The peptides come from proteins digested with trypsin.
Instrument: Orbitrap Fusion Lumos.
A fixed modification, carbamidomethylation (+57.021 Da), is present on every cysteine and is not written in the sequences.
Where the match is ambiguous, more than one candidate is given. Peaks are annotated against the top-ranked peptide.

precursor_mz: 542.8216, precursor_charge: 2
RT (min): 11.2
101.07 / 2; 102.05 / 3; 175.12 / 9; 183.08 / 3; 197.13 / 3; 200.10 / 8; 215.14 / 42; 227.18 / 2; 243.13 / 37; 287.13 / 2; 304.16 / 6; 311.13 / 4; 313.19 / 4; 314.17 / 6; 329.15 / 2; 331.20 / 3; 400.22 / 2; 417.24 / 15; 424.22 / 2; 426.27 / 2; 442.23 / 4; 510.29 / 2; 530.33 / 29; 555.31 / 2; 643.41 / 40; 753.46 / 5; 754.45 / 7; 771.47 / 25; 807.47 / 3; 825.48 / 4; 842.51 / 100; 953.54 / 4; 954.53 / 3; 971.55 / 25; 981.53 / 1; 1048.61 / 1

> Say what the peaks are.
175.12 -> y1, 304.16 -> y2, 417.24 -> y3, 530.33 -> y4, 643.41 -> y5, 771.47 -> y6, 842.51 -> y7, 971.55 -> y8, 243.13 -> b2, 314.17 -> b3, 442.23 -> b4, 555.31 -> b5, 287.13 -> y2-NH3, 400.22 -> y3-NH3, 753.46 -> y6-H2O, 754.45 -> y6-NH3, 825.48 -> y7-NH3, 953.54 -> y8-H2O, 954.53 -> y8-NH3, 424.22 -> b4-H2O, 215.14 -> a2, 200.10 -> int(AQ), 227.18 -> int(LL), 311.13 -> int(EAQ-H2O), 313.19 -> int(AQL), 329.15 -> int(EAQ), 426.27 -> int(AQLL), 101.07 -> Imm-Q, 102.05 -> Imm-E

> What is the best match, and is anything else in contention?
* LEAQLLLER: 99%